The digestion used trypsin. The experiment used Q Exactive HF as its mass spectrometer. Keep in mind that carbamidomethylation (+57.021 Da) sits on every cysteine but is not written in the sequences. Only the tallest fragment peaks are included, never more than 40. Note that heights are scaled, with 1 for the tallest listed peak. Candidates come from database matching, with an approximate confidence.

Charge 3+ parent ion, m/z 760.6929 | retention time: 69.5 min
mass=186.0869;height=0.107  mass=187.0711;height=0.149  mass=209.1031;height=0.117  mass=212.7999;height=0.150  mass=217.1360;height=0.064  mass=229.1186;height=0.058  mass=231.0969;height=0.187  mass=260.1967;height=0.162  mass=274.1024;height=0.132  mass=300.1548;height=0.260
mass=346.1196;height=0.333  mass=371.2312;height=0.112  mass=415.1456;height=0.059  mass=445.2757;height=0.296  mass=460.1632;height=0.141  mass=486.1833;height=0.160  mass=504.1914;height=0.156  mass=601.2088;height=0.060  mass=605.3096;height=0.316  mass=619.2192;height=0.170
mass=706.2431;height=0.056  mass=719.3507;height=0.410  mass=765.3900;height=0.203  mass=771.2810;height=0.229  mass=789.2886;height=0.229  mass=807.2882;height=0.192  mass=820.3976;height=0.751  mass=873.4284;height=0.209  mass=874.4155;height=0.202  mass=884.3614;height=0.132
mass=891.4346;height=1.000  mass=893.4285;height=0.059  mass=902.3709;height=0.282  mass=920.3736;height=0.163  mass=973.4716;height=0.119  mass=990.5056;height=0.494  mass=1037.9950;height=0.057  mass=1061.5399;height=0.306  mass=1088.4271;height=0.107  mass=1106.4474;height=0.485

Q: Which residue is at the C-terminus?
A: Lysine (K).

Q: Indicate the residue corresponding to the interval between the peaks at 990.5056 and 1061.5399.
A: Difference 71.0343, in line with alanine (A) (residue mass 71.0371).

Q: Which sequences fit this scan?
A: SGETEDSTIADLAVATNCGQIK (prob. 99%)

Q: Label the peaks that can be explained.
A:
* 260.1967 = y(2)
* 445.2757 = y(4)
* 605.3096 = y(5)
* 719.3507 = y(6)
* 820.3976 = y(7)
* 891.4346 = y(8)
* 990.5056 = y(9)
* 1061.5399 = y(10)
* 274.1024 = b(3)
* 504.1914 = b(5)
* 619.2192 = b(6)
* 706.2431 = b(7)
* 920.3736 = b(9)
* 1106.4474 = b(11)
* 371.2312 = y(3)-NH3
* 873.4284 = y(8)-H2O
* 874.4155 = y(8)-NH3
* 973.4716 = y(9)-NH3
* 486.1833 = b(5)-H2O
* 601.2088 = b(6)-H2O
* 789.2886 = b(8)-H2O
* 902.3709 = b(9)-H2O
* 1088.4271 = b(11)-H2O
* 186.0869 = int GQ
* 187.0711 = int GE
* 229.1186 = int DL
* 231.0969 = int ET
* 300.1548 = int IAD
* 346.1196 = int CGQ
* 460.1632 = int NCGQ

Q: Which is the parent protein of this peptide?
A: Enolase (eno, A0A1I7NV47, Hyphomicrobium facile), residues 367 to 388 (other genes whose proteins hold it: 1).

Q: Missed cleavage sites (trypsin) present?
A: No, none.